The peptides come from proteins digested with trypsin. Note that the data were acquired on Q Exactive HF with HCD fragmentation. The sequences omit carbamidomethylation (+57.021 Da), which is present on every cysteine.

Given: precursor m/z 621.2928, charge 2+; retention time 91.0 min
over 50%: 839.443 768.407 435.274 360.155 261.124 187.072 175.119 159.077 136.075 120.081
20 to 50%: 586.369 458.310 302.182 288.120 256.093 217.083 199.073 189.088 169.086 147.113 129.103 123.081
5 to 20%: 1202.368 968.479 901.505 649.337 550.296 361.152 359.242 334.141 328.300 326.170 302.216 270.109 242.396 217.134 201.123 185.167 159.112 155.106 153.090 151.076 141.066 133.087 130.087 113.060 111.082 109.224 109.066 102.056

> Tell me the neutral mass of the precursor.
1240.571 Da; that is (m/z − 1.00728) times 2.

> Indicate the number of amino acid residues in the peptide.
Residue count: 11.

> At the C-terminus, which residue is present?
The residue is arginine (R).

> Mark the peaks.
E immonium 102.056
F immonium 120.081
a2 159.077
y1 175.119
b2 187.072
int. SE-CO 189.088
int. SE-H2O 199.073
int. SE 217.083
b3-H2O 256.093
int. ASE-H2O 270.109
int. ASE 288.120
int. FAD 334.141
y3 435.274
y4 550.296
y6 768.407
y7 839.443
y8 968.479

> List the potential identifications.
* DASEAFADFLR, probability 99%

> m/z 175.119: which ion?
The ion y1 gives the peak at m/z 175.119; it corresponds to the last residue (R), charge 1+.

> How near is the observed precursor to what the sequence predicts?
By calculation the m/z is 621.2935, which means an error of -1.1 ppm.

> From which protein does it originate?
Protein with SEL1 motif (PHATRDRAFT_43377, B7FS19), residues 355 to 365.